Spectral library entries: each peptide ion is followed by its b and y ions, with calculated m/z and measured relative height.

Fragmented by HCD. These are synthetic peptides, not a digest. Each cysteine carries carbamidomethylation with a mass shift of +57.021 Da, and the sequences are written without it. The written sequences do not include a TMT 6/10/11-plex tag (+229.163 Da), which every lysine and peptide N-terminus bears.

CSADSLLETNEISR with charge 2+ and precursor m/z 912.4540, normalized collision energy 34
175.119/360 y(1)
262.151/130 y(2)
375.235/310 y(3)
390.201/529 b(1)
477.233/240 b(2)
504.278/70 y(4)
548.270/160 b(3)
618.321/80 y(5)
663.297/999 b(4)
719.368/380 y(6)
750.329/270 b(5)
848.411/140 y(7)
863.413/410 b(6)
961.495/150 y(8)
976.497/260 b(7)
1074.579/70 y(9)
1105.540/200 b(8)
1161.611/509 y(10)
1206.587/40 b(9)
1276.638/80 y(11)
1320.630/30 b(10)
1347.675/60 y(12)
1434.707/120 y(13)
1449.673/60 b(11)
1649.789/20 b(13)

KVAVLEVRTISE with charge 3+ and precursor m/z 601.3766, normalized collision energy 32
148.060/80 y(1)
235.092/220 y(2)
294.218/280 b(1)++
343.752/360 b(2)++
379.270/889 b(3)++
428.805/599 b(4)++
485.347/350 b(5)++
549.868/999 b(6)++
599.402/270 b(7)++
605.325/30 y(5)
704.394/549 y(6)
757.534/30 b(3)
784.519/50 b(10)++
833.436/160 y(7)
856.602/40 b(4)
946.520/270 y(8)
1045.589/240 y(9)
1116.626/160 y(10)
1215.694/70 y(11)

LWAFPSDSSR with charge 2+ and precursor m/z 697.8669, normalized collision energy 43
175.119/370 y(1)
262.151/70 y(2)
343.254/629 b(1)
349.183/999 y(3)
464.210/50 y(4)
529.334/410 b(2)
551.242/30 y(5)
600.371/569 b(3)
648.295/220 y(6)
747.439/260 b(4)
795.363/110 y(7)
866.400/160 y(8)
1046.551/40 b(7)
1052.480/190 y(9)

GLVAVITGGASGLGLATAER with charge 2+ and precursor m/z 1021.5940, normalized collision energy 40
175.119/360 y(1)
287.192/440 b(1)
304.162/30 y(2)
375.199/50 y(3)
400.276/809 b(2)
476.246/50 y(4)
499.344/739 b(3)
547.283/60 y(5)
570.381/999 b(4)
660.367/30 y(6)
669.450/569 b(5)
717.389/70 y(7)
782.534/200 b(6)
830.473/30 y(8)
883.581/70 b(7)
887.495/60 y(9)
940.603/30 b(8)
974.527/70 y(10)
997.624/60 b(9)
1045.564/30 y(11)
1068.661/40 b(10)
1102.585/80 y(12)
1159.607/200 y(13)
1212.715/30 b(12)
1260.654/300 y(14)
1325.799/20 b(13)
1373.738/300 y(15)
1382.820/30 b(14)
1472.807/150 y(16)
1543.844/240 y(17)
1642.912/110 y(18)
1755.996/20 y(19)

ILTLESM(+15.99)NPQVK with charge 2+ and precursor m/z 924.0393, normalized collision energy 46
343.254/999 b(1)
376.276/849 y(1)
456.338/599 b(2)
475.344/230 y(2)
557.386/569 b(3)
603.403/50 y(3)
670.470/220 b(4)
700.456/340 y(4)
799.513/250 b(5)
814.498/50 y(5)
886.545/130 b(6)